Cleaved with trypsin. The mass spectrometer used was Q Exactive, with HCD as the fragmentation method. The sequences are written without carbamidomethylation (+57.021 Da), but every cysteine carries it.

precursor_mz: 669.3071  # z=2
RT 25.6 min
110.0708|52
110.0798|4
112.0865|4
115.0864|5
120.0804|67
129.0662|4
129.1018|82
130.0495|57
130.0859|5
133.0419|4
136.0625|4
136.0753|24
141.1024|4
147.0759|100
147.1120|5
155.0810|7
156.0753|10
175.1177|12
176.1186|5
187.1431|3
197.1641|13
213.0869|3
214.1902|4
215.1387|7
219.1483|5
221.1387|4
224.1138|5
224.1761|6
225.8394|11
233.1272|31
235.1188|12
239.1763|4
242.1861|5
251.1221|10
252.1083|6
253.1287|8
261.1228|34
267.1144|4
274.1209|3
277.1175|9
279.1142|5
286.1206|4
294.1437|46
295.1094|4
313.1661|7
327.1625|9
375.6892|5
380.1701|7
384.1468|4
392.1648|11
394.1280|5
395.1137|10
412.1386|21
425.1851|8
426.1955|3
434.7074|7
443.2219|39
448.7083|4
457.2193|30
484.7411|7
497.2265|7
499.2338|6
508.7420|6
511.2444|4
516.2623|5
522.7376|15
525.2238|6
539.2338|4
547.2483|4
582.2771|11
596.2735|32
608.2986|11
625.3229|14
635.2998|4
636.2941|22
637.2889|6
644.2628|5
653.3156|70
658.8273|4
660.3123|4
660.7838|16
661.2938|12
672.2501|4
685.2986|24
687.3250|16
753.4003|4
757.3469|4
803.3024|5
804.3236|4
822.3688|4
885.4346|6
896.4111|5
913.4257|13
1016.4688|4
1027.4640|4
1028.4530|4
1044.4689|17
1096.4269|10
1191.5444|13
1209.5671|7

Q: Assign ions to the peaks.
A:
ion	m/z
imm. H	110.07
imm. F	120.08
y1-H2O	129.07
y1-NH3	130.05
imm. C(cam)	133.04
imm. Y	136.08
y1	147.08
a2	214.19
int. NH-CO	224.11
b2-H2O	224.18
int. PY-CO	233.13
int. HP	235.12
b2	242.19
int. MF-CO	251.12
int. NH	252.11
int. PY	261.12
int. YM-CO	267.11
int. IC	274.12
y2-NH3	277.12
int. MF	279.11
y2	294.14
int. YM	295.11
b5 2+	327.16
b6 2+	375.69
int. PYM	392.16
int. CNH	412.14
y3	425.19
b7-NH3 2+	448.71
b7 2+	457.22
b4-NH3	499.23
b4	516.26
b8 2+	522.74
int. ICNH	525.22
int. PYMF	539.23
b9 2+	596.27
a5	625.32
b5-H2O	635.30
b5-NH3	636.29
b5	653.32
precursor-H2O 2+	660.31
precursor-NH3 2+	660.78
y5	685.30
y6	822.37
a7	885.43
b7-NH3	896.41
b7	913.43
b8	1044.47
y8	1096.43
b9	1191.54

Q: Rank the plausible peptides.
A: KICNHPYMFQ (prob. 99%)

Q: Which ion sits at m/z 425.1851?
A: Identity of m/z 425.1851: y3 - the last 3 residues (MFQ), charge 1+.

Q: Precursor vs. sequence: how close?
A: From the calculated m/z, 669.3101, an error of -4.5 ppm follows.

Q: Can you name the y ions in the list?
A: y1, y2, y3, y5, y6 and y8.